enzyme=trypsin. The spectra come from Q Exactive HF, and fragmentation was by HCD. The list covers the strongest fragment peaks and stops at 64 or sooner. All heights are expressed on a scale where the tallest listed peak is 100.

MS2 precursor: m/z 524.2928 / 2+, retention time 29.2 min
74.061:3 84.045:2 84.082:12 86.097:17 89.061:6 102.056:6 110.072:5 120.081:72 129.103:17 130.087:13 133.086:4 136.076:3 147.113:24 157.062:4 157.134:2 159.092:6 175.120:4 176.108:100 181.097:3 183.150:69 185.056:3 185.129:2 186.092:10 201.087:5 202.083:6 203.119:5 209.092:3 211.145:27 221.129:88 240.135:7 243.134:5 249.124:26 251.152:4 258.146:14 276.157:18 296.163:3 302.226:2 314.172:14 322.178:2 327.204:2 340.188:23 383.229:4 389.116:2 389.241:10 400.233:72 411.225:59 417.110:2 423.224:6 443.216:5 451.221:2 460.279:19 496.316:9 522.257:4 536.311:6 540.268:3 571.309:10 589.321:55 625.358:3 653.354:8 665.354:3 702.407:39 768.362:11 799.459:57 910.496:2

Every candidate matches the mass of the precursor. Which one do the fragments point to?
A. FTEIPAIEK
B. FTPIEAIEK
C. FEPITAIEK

FTPIEAIEK, labeled B. In terms of matched b and y ions, the counts are 7 for A, 9 for B and 4 for C.

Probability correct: 99%
What each peak is:
74.061	Imm-T
84.045	Imm-E-H2O
84.082	Imm-K-NH3
86.097	Imm-L/I
102.056	Imm-E
120.081	Imm-F
129.103	y1-H2O
130.087	y1-NH3
147.113	y1
157.134	int(AI-CO)
183.150	int(PI-CO)
185.129	int(AI)
201.087	int(EA)
211.145	int(PI)
221.129	a2
243.134	int(IE)
249.124	b2
258.146	y2-H2O
276.157	y2
296.163	int(IEA-H2O)
314.172	int(IEA)
322.178	int(PIE-H2O)
340.188	int(PIE)
389.241	y3
400.233	y7^2
411.225	int(PIEA)
443.216	int(EAIE)
460.279	y4
571.309	y5-H2O
589.321	y5
653.354	int(PIEAIE)
702.407	y6
799.459	y7